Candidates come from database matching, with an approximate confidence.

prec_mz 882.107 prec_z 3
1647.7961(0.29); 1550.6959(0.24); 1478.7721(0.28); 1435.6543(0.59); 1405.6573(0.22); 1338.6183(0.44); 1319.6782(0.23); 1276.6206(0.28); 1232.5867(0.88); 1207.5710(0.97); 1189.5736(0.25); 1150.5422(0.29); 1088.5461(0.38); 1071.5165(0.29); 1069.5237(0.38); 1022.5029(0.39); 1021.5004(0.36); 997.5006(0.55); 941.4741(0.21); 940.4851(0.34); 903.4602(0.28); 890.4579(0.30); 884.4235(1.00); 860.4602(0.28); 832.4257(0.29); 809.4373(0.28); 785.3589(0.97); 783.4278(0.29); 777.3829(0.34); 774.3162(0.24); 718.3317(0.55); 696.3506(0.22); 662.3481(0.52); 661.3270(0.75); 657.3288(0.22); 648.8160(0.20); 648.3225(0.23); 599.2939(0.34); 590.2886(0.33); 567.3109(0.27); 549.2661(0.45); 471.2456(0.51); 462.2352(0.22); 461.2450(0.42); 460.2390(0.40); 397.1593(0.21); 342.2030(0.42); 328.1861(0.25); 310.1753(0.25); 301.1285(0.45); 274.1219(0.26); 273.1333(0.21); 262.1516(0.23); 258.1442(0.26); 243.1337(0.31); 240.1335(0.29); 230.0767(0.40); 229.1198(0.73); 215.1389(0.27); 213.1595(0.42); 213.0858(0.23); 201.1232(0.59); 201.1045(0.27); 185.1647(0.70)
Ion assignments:
  310.1753 y2
  567.3109 y4
  696.3506 y5
  809.4373 y6
  940.4851 y7
  1069.5237 y8
  1232.5867 y9
  1647.7961 y13
  301.1285 b2
  599.2939 b5
  785.3589 b7
  884.4235 b8
  997.5006 b9
  657.3288 b12^2+
  462.2352 y7-NH3^2+
  397.1593 b3-H2O
  648.3225 b12-H2O^2+
  648.8160 b12-NH3^2+
  273.1333 a2
  342.2030 internal EVI
Candidate peptides:
#1 HYNALGEVITNTVYEMLEKEYK: 0.99
Elemental formula: C119H182N28O38S
Cleavages seen: 13 of 21
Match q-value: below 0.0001
Protein's organism: Dreissena polymorpha
Order not shown by the fragments: H1-Y2, N3-L5, G6-E7, T10-T12, K19-E20, Y21-K22

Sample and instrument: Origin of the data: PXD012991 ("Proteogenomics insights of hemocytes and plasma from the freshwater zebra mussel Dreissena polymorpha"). The material is from Dreissena polymorpha. The peptides result from digestion with trypsin. Source instrument: Q Exactive.